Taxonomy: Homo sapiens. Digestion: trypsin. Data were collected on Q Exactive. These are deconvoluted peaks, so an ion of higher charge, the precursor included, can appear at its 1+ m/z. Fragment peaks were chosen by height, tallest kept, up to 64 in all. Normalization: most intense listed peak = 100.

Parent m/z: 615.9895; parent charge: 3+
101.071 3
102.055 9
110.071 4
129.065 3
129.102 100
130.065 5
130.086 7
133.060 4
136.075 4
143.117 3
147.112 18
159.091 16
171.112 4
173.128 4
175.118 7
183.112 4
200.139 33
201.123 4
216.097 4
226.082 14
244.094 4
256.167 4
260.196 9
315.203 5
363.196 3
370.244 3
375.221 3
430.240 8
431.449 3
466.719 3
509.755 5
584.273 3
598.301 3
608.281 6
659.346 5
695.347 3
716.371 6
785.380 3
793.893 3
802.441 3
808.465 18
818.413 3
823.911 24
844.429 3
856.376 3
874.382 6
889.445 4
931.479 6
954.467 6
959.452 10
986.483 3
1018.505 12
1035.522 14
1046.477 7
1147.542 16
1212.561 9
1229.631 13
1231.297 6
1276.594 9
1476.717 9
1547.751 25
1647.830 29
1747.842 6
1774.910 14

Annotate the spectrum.
| m/z | ion |
|---|---|
| 129.102 | y1-18 |
| 200.139 | b2 |
| 1547.751 | y14 |
| 823.911 | y15^2 |
| 147.112 | y1 |
| 1147.542 | y10 |
| 1774.910 | y16 |
| 1018.505 | y9 |
| 1476.717 | y13 |
| 1276.594 | y11 |
| 102.055 | immonium E |
| 260.196 | y2 |
| 130.086 | y1-17 |
| 931.479 | y8 |
| 509.755 | y9^2 |
| 183.112 | b2-17 |
| 101.071 | immonium Q |
| 370.244 | b4 |
| 785.380 | b15-17^2 |
| 802.441 | y7 |
| 793.893 | b15^2 |
| 375.221 | y3 |
| 695.347 | y12^2 |

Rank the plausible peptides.
AKVASLEESEGNKQDLK [0.99]

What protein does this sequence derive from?
Cytoskeleton-associated protein 4 (CKAP4, Q07065), residues 271 to 287.

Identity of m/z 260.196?
m/z 260.196 is y2: the last 2 residues (LK), charge 1+.

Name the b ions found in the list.
b2, b4 and b15.

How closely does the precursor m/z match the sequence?
Expected m/z 615.9899; deviation -0.7 ppm.